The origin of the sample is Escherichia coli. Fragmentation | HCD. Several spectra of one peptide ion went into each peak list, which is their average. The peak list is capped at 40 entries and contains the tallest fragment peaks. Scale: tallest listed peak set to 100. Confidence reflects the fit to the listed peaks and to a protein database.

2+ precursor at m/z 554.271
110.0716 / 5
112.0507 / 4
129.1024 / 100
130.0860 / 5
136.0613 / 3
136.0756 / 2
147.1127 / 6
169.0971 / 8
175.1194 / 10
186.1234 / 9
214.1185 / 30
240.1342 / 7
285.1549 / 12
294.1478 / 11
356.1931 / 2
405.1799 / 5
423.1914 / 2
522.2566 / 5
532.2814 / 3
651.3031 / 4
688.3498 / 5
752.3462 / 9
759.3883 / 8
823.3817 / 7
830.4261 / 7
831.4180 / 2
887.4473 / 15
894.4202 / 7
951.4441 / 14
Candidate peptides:
* (+57.02)-VGAATEVEM(+15.99)K, probability 99%
Modifications: carbamidomethylation on the N-terminus and oxidation on M9; Elemental formula: C45H78N12O18S; Share of listed intensity explained: 86%; Bonds covered: 9 of 9; Taxon: Escherichia coli; Order taken from the database: none
Peak identities:
m/z 129.1024: a1
m/z 130.0860: y1-17
m/z 147.1127: y1
m/z 186.1234: a2
m/z 214.1185: b2
m/z 285.1549: b3
m/z 294.1478: y2
m/z 356.1931: b4
m/z 405.1799: y3-18
m/z 423.1914: y3
m/z 522.2566: y4
m/z 651.3031: y5
m/z 688.3498: y6-64
m/z 752.3462: y6
m/z 759.3883: y7-64
m/z 823.3817: y7
m/z 830.4261: y8-64
m/z 831.4180: y8-64 13C
m/z 887.4473: y9-64
m/z 894.4202: y8
m/z 951.4441: y9